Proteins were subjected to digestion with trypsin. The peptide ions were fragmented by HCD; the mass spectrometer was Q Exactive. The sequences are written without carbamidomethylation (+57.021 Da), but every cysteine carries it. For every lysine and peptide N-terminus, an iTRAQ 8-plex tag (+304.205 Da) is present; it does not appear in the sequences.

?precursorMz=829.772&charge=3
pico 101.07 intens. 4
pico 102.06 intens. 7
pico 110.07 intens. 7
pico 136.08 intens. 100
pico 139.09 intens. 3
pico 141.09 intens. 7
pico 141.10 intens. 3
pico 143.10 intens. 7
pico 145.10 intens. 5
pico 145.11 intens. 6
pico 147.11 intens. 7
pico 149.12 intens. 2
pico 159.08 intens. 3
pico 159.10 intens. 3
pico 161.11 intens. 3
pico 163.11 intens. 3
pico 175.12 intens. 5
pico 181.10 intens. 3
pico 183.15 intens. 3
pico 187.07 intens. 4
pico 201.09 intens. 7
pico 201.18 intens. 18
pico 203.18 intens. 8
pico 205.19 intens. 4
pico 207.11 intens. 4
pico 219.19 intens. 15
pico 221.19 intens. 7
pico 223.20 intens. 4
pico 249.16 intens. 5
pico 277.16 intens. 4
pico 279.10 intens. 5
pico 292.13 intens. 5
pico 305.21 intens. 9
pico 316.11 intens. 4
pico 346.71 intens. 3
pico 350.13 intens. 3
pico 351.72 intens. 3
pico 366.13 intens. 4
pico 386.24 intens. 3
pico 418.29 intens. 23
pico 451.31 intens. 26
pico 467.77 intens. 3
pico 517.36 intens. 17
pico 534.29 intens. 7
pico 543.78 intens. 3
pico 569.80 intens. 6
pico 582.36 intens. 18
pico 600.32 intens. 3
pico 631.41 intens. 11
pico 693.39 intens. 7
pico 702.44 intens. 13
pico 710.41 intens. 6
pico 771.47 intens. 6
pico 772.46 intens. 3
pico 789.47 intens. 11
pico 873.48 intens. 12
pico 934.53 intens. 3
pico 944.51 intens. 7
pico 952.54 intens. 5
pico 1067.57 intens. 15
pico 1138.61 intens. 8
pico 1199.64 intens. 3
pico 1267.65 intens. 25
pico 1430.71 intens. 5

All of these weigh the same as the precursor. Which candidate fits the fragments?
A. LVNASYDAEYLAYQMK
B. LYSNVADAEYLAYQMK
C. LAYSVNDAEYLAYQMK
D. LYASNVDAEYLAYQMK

The peptide is LVNASYDAEYLAYQMK (A).

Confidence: very strong
Fragment ions:
101.07  Q immonium
102.06  E immonium
136.08  Y immonium
187.07  int. DA
201.09  int. AE
249.16  int. YL-CO
277.16  int. YL
279.10  int. YD
292.13  int. YQ
305.21  intact tag
316.11  int. DAE
350.13  int. YDA
366.13  int. SYD
418.29  b1
451.31  y1
517.36  b2
582.36  y2
631.41  b3
693.39  y3-NH3
702.44  b4
710.41  y3
771.47  b5-H2O
772.46  b5-NH3
789.47  b5
873.48  y4
934.53  b6-H2O
944.51  y5
952.54  b6
1067.57  b7
1138.61  b8
1267.65  b9
1430.71  b10